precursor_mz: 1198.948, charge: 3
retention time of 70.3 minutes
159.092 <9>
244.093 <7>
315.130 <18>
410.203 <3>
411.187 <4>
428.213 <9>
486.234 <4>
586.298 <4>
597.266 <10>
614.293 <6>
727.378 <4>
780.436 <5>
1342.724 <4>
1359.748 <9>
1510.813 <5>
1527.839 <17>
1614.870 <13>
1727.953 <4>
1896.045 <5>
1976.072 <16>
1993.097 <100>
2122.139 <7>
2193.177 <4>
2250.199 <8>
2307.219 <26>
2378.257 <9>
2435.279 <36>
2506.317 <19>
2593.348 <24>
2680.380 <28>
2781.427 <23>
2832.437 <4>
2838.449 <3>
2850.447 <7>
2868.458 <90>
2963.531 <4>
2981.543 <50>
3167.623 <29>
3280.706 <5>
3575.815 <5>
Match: QDALWISTSSAGAGGAEPPALSPAPASPARPVSPAPGR, 0.99
Elemental formula: C157H248N46O51 | Intensity explained: 98% | Bonds covered: 22 of 37 | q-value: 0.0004 | From protein: Arf-GAP with GTPase, ANK repeat and PH domain-containing protein 2 (Agap2, Q8CGU4) | Residues: 73-110 | Species: Rattus norvegicus
Peak identities:
780.436 → y8+
1359.748 → y14+
1527.839 → y16+
1614.870 → y17+
1727.953 → y18+
1896.045 → y20+
1993.097 → y21+
2122.139 → y22+
2193.177 → y23+
2250.199 → y24+
2307.219 → y25+
2378.257 → y26+
2435.279 → y27+
2506.317 → y28+
2593.348 → y29+
2680.380 → y30+
2781.427 → y31+
2868.458 → y32+
2981.543 → y33+
3167.623 → y34+
3280.706 → y35+
244.093 → b2+
315.130 → b3+
428.213 → b4+
614.293 → b5+
727.378 → b6+
1342.724 → y14-NH3+
1510.813 → y16-NH3+
1976.072 → y21-NH3+
2850.447 → y32-H2O+
2963.531 → y33-H2O+
410.203 → b4-H2O+
411.187 → b4-NH3+
597.266 → b5-NH3+
586.298 → a5+
486.234 → int. DALW
159.092 → imm(W)

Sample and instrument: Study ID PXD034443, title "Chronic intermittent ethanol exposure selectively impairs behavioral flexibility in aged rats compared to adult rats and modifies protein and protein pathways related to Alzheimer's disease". Species of origin: Rattus norvegicus. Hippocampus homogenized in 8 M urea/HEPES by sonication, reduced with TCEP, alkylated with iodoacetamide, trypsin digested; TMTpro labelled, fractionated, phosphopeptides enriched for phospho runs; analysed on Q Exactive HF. Conditions of this sample: material: hippocampus; time: young adult (8 weeks old at start); tmt mix: ethanol gavage and water gavage rats; fraction: 16. The protease here was trypsin. MS used: Q Exactive HF.